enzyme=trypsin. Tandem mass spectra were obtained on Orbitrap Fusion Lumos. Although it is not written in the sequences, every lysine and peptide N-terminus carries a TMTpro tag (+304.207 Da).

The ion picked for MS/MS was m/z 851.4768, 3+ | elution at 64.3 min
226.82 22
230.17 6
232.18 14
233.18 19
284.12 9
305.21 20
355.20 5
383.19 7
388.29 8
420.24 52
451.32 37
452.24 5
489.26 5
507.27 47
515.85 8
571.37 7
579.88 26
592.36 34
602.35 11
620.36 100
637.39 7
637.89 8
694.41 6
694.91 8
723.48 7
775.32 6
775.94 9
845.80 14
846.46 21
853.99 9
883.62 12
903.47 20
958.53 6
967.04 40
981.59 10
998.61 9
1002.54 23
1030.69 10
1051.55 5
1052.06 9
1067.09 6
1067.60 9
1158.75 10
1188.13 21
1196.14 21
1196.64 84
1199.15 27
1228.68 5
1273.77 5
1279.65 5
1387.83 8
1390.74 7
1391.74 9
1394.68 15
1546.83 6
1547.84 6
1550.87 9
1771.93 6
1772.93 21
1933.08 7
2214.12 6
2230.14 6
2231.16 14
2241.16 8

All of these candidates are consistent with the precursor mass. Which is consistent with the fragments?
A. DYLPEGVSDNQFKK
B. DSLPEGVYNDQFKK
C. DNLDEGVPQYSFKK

(B)

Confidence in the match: 0.99
Identified fragments: 284.12 is internal PEG | 305.21 is intact tag | 383.19 is internal PEGV | 420.24 is b(1) | 451.32 is y(1) | 489.26 is b(2)-18 | 507.27 is b(2) | 515.85 is y(3)(2+) | 571.37 is y(4)-17(2+) | 579.88 is y(4)(2+) | 592.36 is a(3) | 602.35 is b(3)-18 | 620.36 is b(3) | 637.39 is y(5)(2+) | 637.89 is y(5)(2+) 13C | 694.41 is y(6)(2+) | 694.91 is y(6)(2+) 13C | 775.94 is y(7)(2+) | 845.80 is precursor-17(3+) | 846.46 is b(5) | 853.99 is y(9)(2+) | 883.62 is y(2) | 903.47 is b(6) | 958.53 is y(11)-17(2+) | 967.04 is y(11)(2+) | 1002.54 is b(7) | 1030.69 is y(3) | 1051.55 is b(13)(2+) | 1052.06 is b(13)(2+) 13C | 1067.09 is y(13)(2+) | 1067.60 is y(13)(2+) 13C | 1158.75 is y(4) | 1273.77 is y(5) | 1279.65 is b(9) | 1387.83 is y(6) | 1394.68 is b(10) | 1550.87 is y(7) | 1933.08 is y(11)